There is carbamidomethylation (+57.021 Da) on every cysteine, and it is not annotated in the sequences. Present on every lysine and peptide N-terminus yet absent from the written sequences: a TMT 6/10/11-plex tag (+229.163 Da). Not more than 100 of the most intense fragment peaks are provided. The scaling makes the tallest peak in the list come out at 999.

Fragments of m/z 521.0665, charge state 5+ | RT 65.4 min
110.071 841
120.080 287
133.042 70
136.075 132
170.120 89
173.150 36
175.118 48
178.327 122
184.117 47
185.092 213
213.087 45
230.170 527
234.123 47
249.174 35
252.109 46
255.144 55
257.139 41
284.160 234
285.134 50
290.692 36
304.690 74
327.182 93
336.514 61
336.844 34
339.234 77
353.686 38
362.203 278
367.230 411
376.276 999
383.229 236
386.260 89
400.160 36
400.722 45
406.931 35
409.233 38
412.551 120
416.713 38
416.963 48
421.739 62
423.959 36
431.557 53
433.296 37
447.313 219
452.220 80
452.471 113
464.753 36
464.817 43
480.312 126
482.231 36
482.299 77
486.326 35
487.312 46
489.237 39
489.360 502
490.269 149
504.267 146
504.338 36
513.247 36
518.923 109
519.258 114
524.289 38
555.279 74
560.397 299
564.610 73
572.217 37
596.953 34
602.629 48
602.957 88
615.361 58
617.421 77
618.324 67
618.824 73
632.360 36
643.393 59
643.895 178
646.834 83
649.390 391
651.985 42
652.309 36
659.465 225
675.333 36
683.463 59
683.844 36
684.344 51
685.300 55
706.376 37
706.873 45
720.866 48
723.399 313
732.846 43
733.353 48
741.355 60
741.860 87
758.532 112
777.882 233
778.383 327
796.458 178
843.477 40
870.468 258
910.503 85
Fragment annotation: 376.276: y1, 489.360: y2, 649.390: y3, 796.458: y4, 910.503: y5, 524.289: y6(2+), 683.844: y9(2+), 741.355: y10(2+), 367.230: b1, 184.117: b1(2+), 480.312: b2, 304.690: b3(2+), 723.399: b4, 362.203: b4(2+), 870.468: b5, 504.267: b6(2+), 336.514: b6(3+), 618.324: b8(2+), 412.551: b8(3+), 646.834: b9(2+), 431.557: b9(3+), 777.882: b11(2+), 518.923: b11(3+), 564.610: b12(3+), 602.629: b13(3+), 632.360: y3-NH3, 675.333: y9-NH3(2+), 732.846: y10-NH3(2+), 706.376: b4-NH3, 353.686: b4-NH3(2+), 339.234: a1, 252.109: internal-HN, 257.139: internal-FH-CO, 285.134: internal-FH, 400.160: internal-DFH, 513.247: internal-DFHL, 110.071: H immonium, 120.080: F immonium, 133.042: C(cam) immonium, 230.170: intact tag, 519.258: b11(3+) 13C, 618.824: b8(2+) 13C, 684.344: y9(2+) 13C, 733.353: y10-NH3(2+) 13C, 741.860: y10(2+) 13C, 778.383: b11(2+) 13C
Proposed peptide: HLQDFHLN[+0.9840]GFDHNFCLK
Confidence: confident, 99%
Other contenders: -
Modifications: deamidation on N8 | Formula: C113[13C]8H175N29[15N]2O31S | Monoisotopic mass: 2600.3000 Da | Precursor mass error: -1.5 ppm | Intensity explained: 64% | Bonds covered: 15 of 16

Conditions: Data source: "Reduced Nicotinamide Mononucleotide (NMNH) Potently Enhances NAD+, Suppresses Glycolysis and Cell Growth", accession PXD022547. Sample from Homo sapiens. The study tests whether reduced nicotinamide mononucleotide (NMNH) raises NAD+ and NADH more strongly than NMN and how it affects glycolysis, the TCA cycle and cell growth. Proteomics of human cultured cells treated with NMNH or control used TMT sixplex labelling, so each run holds a mix of conditions, apparently split into HPLC fractions. The sample: material: cultured cells. Proteolytic enzyme: trypsin. Instrument: Orbitrap Fusion Lumos (fragmentation by HCD).